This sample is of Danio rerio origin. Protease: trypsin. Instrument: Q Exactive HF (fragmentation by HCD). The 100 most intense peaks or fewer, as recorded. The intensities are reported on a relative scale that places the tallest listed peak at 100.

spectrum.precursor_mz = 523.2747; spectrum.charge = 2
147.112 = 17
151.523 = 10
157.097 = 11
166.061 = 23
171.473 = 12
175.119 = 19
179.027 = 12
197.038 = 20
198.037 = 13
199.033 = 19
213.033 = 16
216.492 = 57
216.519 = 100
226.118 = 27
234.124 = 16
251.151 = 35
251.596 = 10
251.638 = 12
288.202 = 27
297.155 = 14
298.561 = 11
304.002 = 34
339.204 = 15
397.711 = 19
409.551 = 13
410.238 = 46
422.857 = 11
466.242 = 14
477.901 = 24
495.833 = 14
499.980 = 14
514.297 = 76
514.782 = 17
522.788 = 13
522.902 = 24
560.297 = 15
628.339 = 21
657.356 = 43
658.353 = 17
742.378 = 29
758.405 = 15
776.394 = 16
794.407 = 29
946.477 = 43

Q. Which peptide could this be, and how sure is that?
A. VGFNNPELR 0.99

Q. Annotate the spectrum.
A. 157.097 = b2; 175.119 = y1; 288.202 = y2; 514.297 = y4; 628.339 = y5; 742.378 = y6; 946.477 = y8

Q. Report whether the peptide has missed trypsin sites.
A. Zero missed sites.

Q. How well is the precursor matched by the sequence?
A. Taking 523.2749 as the calculated m/z, the error equals -0.4 ppm.